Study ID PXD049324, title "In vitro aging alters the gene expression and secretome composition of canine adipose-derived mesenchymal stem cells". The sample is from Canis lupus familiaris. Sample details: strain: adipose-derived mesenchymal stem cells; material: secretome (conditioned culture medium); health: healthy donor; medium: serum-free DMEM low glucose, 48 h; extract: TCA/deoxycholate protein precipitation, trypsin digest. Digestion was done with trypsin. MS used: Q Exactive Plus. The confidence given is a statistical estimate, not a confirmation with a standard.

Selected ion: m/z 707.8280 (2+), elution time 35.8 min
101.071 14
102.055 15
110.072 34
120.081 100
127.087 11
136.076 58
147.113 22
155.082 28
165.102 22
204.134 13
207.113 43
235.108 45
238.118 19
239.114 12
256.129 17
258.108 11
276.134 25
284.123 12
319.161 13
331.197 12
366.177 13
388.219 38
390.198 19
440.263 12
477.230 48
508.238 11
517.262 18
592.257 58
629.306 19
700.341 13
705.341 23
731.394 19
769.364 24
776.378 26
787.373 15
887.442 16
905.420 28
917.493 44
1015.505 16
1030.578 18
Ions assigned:
- 101.07: Imm-Q
- 102.06: Imm-E
- 120.08: Imm-F
- 136.08: Imm-Y
- 147.11: y1
- 207.11: a2
- 235.11: b2
- 258.11: int. QE
- 276.13: int. FQ
- 319.16: y3
- 390.20: y4
- 477.23: y5
- 508.24: y10-H2O 2+
- 592.26: y6
- 705.34: y7
- 776.38: y8
- 905.42: y9
What it could be:
#1 YAFQEALN(+0.98)SAGDK 99%
Chemical formula: C62H91N15O23; Calculated mass: 1413.6412 Da; Mass error: +0.2 ppm; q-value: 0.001; Measured neutral mass: 1413.641 Da